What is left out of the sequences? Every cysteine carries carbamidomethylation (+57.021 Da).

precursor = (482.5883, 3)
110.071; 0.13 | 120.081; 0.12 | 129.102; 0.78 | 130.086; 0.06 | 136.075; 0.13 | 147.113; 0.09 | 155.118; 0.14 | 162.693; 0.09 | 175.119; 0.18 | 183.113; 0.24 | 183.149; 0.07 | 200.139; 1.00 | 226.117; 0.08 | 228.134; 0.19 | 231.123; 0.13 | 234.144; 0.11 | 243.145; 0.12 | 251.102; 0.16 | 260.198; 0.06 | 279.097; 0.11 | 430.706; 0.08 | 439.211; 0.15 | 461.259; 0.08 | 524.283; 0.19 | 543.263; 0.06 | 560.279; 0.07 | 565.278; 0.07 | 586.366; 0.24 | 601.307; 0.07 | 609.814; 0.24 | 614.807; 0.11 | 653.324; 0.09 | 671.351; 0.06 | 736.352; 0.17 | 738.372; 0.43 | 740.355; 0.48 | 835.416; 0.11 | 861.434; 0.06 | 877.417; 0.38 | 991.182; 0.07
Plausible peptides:
  NLVNKHSETFTR | 99%
Chemical formula: C62H100N20O20
Theoretical neutral mass: 1444.7423 Da
Bonds covered: 7 of 11
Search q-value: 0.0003
Taxon: Homo sapiens
Residues whose order the peaks leave open: N1-L2, N4-K5, T9-T11
Annotation:
110.071; 0.13 immonium H | 120.081; 0.12 immonium F | 129.102; 0.78 n/a | 130.086; 0.06 n/a | 136.075; 0.13 n/a | 147.113; 0.09 n/a | 155.118; 0.14 n/a | 162.693; 0.09 n/a | 175.119; 0.18 y1 | 183.113; 0.24 n/a | 183.149; 0.07 n/a | 200.139; 1.00 a2 | 226.117; 0.08 n/a | 228.134; 0.19 b2 | 231.123; 0.13 n/a | 234.144; 0.11 n/a | 243.145; 0.12 internal NK | 251.102; 0.16 n/a | 260.198; 0.06 n/a | 279.097; 0.11 n/a | 430.706; 0.08 n/a | 439.211; 0.15 y7 2+ | 461.259; 0.08 n/a | 524.283; 0.19 y4 | 543.263; 0.06 n/a | 560.279; 0.07 y9 2+ | 565.278; 0.07 n/a | 586.366; 0.24 n/a | 601.307; 0.07 n/a | 609.814; 0.24 y10 2+ | 614.807; 0.11 n/a | 653.324; 0.09 y5 | 671.351; 0.06 n/a | 736.352; 0.17 n/a | 738.372; 0.43 n/a | 740.355; 0.48 y6 | 835.416; 0.11 n/a | 861.434; 0.06 n/a | 877.417; 0.38 y7 | 991.182; 0.07 n/a

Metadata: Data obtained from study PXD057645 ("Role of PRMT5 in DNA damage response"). Sample origin: Homo sapiens. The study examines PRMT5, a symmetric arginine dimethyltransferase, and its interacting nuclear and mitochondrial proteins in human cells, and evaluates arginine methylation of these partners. Conditions of this sample: treatment: untreated. Digestion protease: trypsin. The spectra come from Orbitrap Exploris 240, and fragmentation was by HCD.